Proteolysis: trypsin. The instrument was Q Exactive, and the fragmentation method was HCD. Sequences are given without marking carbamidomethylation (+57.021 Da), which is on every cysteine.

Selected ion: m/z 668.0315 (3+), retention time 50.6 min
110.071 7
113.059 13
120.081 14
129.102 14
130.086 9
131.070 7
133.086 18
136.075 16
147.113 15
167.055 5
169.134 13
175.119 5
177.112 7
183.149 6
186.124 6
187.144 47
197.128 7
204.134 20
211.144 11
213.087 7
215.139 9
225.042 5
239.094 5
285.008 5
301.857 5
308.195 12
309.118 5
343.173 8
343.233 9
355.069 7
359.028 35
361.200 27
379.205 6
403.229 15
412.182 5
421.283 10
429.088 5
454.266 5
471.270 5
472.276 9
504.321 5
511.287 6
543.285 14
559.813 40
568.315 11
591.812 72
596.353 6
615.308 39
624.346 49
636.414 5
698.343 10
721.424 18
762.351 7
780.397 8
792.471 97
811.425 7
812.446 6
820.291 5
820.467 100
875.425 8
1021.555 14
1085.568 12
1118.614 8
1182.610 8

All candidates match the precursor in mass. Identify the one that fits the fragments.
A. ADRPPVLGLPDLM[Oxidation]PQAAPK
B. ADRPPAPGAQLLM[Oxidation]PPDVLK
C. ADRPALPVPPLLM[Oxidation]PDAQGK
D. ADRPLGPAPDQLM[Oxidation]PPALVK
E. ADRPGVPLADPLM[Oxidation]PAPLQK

C, which is ADRPALPVPPLLM[Oxidation]PDAQGK. Count of matched b and y ions: 2 for A, 2 for B, 14 for C, 2 for D and 2 for E.

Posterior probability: 99%
Ions assigned: y(1)-H2O 129.102, y(1)-NH3 130.086, y(1) 147.113, PV-CO internal 169.134, LP-CO internal 183.149, y(2)-H2O 186.124, PV internal 197.128, y(2) 204.134, LP internal 211.144, PD internal 213.087, PPL internal 308.195, b(3) 343.173, b(7) 2+ 361.200, y(4) 403.229, PDAQ internal 412.182, PPLL internal 421.283, PVPPL internal 504.321, y(10)-CH4SO 2+ 511.287, y(10) 2+ 543.285, y(11)-CH4SO 2+ 559.813, PPLLM[Oxidation] internal 568.315, y(11) 2+ 591.812, a(6) 596.353, y(6) 615.308, b(6) 624.346, y(7)-CH4SO 698.343, y(7) 762.351, a(8) 792.471, y(8)-CH4SO 811.425, b(8) 820.467, y(8) 875.425, y(10) 1085.568, y(11)-CH4SO 1118.614, y(11) 1182.610